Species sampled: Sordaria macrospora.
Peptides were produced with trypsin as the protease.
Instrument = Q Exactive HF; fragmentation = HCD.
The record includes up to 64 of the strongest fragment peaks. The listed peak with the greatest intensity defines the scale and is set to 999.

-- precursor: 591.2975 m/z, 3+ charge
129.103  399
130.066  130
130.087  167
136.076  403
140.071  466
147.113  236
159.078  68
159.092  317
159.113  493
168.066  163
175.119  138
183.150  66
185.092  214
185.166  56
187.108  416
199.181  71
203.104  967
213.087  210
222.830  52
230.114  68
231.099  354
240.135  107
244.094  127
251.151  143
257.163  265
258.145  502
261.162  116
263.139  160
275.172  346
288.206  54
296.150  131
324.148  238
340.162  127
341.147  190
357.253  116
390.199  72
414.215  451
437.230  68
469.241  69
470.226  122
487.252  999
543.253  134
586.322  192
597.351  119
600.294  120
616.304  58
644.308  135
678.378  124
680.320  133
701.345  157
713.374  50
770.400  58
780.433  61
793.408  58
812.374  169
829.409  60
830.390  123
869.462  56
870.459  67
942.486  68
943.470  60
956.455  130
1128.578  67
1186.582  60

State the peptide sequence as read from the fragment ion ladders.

A neutral mass of 1770.871 Da follows from the precursor at m/z 591.2975 with charge 3+.

Starting from water plus a proton (19.018), the y series reads from the C-terminus:
y1 147.113: +128.095 = K
y2 275.172: +128.059 = Q
y3 390.199: +115.027 = D
y4 487.252: +97.053 = P
y5 586.322: +99.070 = V
y6 701.345: +115.023 = D
y7 829.409: +128.064 = Q
y8 942.486: +113.077 = L/I
y9 1128.578: +186.092 = W
From the end of the y ladder to the whole peptide (MH+): 643.30 = an unresolved gap

From a start of one proton (1.007), the b ions read from the N-terminal end:
b2 231.099: +230.092 = a gap consistent with E + T, or M + V
b 644.308: +413.209 = an unresolved gap
b 830.390: +186.082 = W
b 943.470: +113.080 = L/I

What the steps support is [230.092 Da][413.209 Da]WLQDVPDQK; they leave the rest open. L is written for L/I.

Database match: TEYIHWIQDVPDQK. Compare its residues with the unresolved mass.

The gap of 230.092 is TE, calculated 230.090.
The gap of 413.209 is YIH, calculated 413.206.
Whole peptide: calculated 1770.858 Da, measured 1770.871.

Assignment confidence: 0.99
Peak identities: 129.10 is y1-H2O; 130.09 is y1-NH3; 136.08 is immonium Y; 147.11 is y1; 159.09 is immonium W; 203.10 is a2; 213.09 is b2-H2O; 231.10 is b2; 244.09 is int(QD); 251.15 is int(IH); 257.16 is y2-H2O; 258.15 is y2-NH3; 275.17 is y2; 296.15 is int(HW-CO); 324.15 is int(HW); 341.15 is int(PDQ); 390.20 is y3; 414.22 is int(YIH); 437.23 is int(IHW); 469.24 is y4-H2O; 470.23 is y4-NH3; 487.25 is y4; 586.32 is y5; 600.29 is int(YIHW); 644.31 is b5; 701.35 is y6; 812.37 is b6-H2O; 829.41 is y7; 830.39 is b6; 942.49 is y8; 943.47 is b7; 1128.58 is y9